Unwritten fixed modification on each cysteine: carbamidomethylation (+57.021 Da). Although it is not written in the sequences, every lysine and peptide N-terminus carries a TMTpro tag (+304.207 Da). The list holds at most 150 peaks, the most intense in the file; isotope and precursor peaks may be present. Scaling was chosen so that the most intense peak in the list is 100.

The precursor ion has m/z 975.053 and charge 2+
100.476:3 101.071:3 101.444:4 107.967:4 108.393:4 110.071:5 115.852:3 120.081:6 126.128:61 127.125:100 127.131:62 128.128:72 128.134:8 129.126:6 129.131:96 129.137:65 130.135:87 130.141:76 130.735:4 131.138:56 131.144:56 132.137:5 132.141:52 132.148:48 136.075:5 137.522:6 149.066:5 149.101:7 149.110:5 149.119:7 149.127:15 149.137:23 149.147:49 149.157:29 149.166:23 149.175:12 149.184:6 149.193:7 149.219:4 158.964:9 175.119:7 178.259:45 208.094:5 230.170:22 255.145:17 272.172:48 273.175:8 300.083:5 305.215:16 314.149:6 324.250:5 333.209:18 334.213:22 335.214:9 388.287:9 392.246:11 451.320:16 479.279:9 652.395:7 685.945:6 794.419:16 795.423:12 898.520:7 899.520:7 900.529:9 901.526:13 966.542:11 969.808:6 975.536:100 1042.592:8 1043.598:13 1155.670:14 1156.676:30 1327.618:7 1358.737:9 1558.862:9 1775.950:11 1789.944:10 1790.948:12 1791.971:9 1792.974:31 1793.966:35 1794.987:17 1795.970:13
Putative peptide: SSLSDISSLLQIEPR
Estimated confidence: 0.90
Protein: Mitochondrial import receptor subunit TOM34 (Tomm34, Q9CYG7) | Taxon: Mus musculus | Precursor neutral mass: 1948.091 Da
Peak identities: 101.071 immonium Q; 126.128 tag reporter; 127.125 tag reporter; 127.131 tag reporter; 128.128 tag reporter; 128.134 tag reporter; 129.126 tag reporter; 129.131 tag reporter; 129.137 tag reporter; 130.135 tag reporter; 130.141 tag reporter; 131.138 tag reporter; 131.144 tag reporter; 132.137 tag reporter; 132.141 tag reporter; 132.148 tag reporter; 175.119 y1+; 255.145 y2-NH3+; 272.172 y2+; 273.175 y2+ isotope; 305.215 intact tag; 392.246 b1+; 479.279 b2+; 794.419 b5+; 795.423 b5+ isotope; 966.542 precursor-NH3++; 1042.592 y9+; 1155.670 y10+

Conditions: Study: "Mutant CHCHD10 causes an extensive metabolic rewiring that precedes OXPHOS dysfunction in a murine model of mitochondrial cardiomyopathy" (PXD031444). The sample was obtained from Mus musculus. Conditions of this sample: material: heart. The protease used was trypsin. Fragment spectra were generated by HCD and measured on Orbitrap Fusion Lumos.